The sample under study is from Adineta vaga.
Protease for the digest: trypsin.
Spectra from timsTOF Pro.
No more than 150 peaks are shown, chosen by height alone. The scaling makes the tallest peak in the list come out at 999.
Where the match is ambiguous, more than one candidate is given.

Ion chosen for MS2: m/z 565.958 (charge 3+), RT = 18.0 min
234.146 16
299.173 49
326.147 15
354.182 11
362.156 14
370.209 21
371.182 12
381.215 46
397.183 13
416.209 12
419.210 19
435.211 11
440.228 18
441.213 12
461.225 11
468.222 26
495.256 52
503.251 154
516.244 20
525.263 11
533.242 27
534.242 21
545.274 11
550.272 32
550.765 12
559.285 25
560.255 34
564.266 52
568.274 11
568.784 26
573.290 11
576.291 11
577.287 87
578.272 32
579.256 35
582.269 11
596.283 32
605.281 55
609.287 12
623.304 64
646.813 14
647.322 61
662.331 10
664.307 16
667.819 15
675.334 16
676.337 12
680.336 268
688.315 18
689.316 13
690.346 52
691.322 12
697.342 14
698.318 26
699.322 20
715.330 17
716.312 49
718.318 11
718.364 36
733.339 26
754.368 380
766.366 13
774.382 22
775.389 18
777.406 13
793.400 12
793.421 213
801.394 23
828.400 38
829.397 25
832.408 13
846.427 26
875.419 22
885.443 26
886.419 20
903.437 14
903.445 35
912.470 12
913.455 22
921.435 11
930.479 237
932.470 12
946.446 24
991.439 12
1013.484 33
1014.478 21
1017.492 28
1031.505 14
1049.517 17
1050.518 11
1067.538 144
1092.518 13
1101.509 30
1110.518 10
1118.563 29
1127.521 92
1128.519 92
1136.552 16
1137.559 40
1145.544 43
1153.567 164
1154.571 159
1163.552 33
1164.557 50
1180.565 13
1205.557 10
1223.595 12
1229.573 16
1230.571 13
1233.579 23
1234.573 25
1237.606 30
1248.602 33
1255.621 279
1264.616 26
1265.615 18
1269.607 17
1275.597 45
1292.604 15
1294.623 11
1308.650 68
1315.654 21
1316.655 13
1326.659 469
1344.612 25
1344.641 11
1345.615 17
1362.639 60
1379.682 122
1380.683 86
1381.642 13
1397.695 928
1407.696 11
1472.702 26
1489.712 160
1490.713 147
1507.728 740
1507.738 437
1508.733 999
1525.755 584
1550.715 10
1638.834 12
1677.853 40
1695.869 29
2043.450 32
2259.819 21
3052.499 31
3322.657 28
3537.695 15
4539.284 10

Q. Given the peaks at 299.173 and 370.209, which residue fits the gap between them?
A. Gap of 71.036 observed, consistent with residue mass 71.037 for alanine (A).

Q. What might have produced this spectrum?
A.
- GIQAATSHHLGQNFSK, 99%

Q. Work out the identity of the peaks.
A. 234.146 (y(2)) | 299.173 (b(3)) | 326.147 (int TSH) | 362.156 (int SHH) | 370.209 (b(4)) | 381.215 (y(3)) | 397.183 (int ATSH) | 495.256 (y(4)) | 525.263 (b(6)-NH3) | 568.784 (y(10)-H2O++) | 662.331 (y(6)-H2O) | 680.336 (y(6)) | 690.346 (y(13)-H2O++) | 754.368 (y(14)-H2O++) | 793.421 (y(7)) | 885.443 (b(9)-H2O) | 886.419 (b(9)-NH3) | 903.445 (b(9)) | 912.470 (y(8)-H2O) | 913.455 (y(8)-NH3) | 930.479 (y(8)) | 1067.538 (y(9)) | 1136.552 (y(10)-H2O) | 1237.606 (y(11)-H2O) | 1255.621 (y(11)) | 1308.650 (y(12)-H2O) | 1315.654 (b(13)) | 1316.655 (b(13) isotope) | 1326.659 (y(12)) | 1379.682 (y(13)-H2O) | 1380.683 (y(13)-H2O isotope) | 1397.695 (y(13)) | 1507.738 (y(14)-H2O) | 1508.733 (y(14)-NH3) | 1525.755 (y(14)) | 1638.834 (y(15)) | 1695.869 (precursor)